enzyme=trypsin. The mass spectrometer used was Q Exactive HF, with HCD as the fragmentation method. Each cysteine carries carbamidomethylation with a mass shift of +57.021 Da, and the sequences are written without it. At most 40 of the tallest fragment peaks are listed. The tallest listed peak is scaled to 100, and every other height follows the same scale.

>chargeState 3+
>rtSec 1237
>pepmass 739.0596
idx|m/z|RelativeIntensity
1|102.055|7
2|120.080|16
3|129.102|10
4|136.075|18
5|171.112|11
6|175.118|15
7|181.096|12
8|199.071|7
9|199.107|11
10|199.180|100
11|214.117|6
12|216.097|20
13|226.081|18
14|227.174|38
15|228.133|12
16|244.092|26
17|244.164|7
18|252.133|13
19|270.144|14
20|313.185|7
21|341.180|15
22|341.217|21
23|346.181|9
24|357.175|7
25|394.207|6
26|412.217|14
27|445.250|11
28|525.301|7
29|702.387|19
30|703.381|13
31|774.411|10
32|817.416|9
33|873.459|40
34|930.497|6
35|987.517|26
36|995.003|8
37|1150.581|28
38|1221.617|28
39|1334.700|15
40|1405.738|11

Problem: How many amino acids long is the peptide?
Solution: Residue count: 21.

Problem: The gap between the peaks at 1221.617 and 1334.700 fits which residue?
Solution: Subtraction gives 113.083, which matches the residue mass of leucine or isoleucine (L/I) (113.084).

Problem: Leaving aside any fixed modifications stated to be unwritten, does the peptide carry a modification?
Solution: None.

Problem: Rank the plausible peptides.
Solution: IINEPTAAALAYGLDKEVGNR
P(correct): 0.99

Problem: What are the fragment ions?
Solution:
imm(E): 102.055
imm(Y): 136.075
GL internal: 171.112
y1: 175.118
PT-H2O internal: 181.096
PT internal: 199.107
a2: 199.180
AAA internal: 214.117
NE-CO internal: 216.097
NE-H2O internal: 226.081
b2: 227.174
IN internal: 228.133
NE internal: 244.092
PTA-H2O internal: 252.133
PTA internal: 270.144
PTAA internal: 341.180
b3: 341.217
y3: 346.181
INE internal: 357.175
PTAAA internal: 412.217
y4: 445.250
PTAAAL internal: 525.301
y6: 702.387
y15²⁺: 774.411
y7: 817.416
y17²⁺: 873.459
y8: 930.497
y9: 987.517
y19²⁺: 995.003
y10: 1150.581
y11: 1221.617
y12: 1334.700
y13: 1405.738